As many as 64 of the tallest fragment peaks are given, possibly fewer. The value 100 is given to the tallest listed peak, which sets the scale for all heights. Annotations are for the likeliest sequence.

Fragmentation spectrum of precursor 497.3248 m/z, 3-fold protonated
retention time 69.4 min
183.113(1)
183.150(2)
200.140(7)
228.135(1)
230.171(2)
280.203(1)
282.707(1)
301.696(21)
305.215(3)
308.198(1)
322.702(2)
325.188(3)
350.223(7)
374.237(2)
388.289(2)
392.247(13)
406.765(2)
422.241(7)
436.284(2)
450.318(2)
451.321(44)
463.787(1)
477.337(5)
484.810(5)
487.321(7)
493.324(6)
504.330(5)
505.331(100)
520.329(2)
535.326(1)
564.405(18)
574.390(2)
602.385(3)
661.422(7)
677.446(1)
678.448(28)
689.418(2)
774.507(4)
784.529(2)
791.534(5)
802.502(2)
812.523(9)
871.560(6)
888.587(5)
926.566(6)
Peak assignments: 200.140 is internal LN-CO, 228.135 is internal LN, 282.707 is y2++, 305.215 is whole tag, 308.198 is internal LPP, 325.188 is internal PLN, 392.247 is b1, 422.241 is internal PPLN, 436.284 is y5-NH3++, 451.321 is y1, 477.337 is a2, 484.810 is y6-NH3++, 487.321 is b2-H2O, 493.324 is y6++, 505.331 is b2, 535.326 is internal PPLNL, 564.405 is y2, 574.390 is a3, 602.385 is b3, 661.422 is y3-NH3, 678.448 is y3, 774.507 is y4-NH3, 784.529 is a5, 791.534 is y4, 812.523 is b5, 871.560 is y5-NH3, 888.587 is y5, 926.566 is b6
Top hit: (tmtpro)-SLPPLNLK(tmtpro)
Confidence: 99%
Formula: C57[13C]14H122N12[15N]4O17
Monoisotopic mass: 1488.9525 Da
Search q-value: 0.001
Specificity: one end was not made by the enzyme
Stretches of unproven order: none

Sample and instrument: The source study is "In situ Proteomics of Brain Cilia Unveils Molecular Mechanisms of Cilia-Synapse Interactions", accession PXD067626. Organism of origin: Mus musculus. Proteolytic enzyme: trypsin. The peptide ions were fragmented by HCD.